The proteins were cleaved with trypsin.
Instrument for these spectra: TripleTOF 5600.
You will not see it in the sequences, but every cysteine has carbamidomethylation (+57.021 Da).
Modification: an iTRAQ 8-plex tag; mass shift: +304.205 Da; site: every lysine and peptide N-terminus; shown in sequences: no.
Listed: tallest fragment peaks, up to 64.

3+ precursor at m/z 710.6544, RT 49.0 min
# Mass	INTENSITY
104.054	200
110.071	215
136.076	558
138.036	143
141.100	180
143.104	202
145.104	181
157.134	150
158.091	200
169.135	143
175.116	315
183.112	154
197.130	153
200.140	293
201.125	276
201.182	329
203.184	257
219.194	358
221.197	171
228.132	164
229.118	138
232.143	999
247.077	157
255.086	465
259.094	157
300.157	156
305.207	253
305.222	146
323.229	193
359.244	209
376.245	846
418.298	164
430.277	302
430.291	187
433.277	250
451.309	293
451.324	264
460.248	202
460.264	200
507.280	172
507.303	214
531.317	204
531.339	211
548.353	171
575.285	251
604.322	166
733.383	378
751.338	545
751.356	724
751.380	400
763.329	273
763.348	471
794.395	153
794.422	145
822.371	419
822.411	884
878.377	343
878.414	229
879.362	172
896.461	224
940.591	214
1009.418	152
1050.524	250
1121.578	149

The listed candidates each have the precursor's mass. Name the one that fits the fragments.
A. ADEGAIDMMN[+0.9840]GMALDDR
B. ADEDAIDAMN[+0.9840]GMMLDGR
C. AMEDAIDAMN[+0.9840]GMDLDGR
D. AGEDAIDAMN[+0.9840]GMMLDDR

Choose C, AMEDAIDAMN[+0.9840]GMDLDGR.

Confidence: 99%
Fragment assignments:
* 232.14 = y2
* 822.41 = b5
* 376.25 = b1
* 751.36 = b4
* 763.35 = y7
* 878.38 = y8
* 175.12 = y1
* 575.29 = y5
* 1050.52 = b7
* 507.30 = b2
* 460.25 = y4
* 158.09 = y1-NH3
* 104.05 = imm. M
* 300.16 = DAI internal
* 1009.42 = y9
* 1121.58 = b8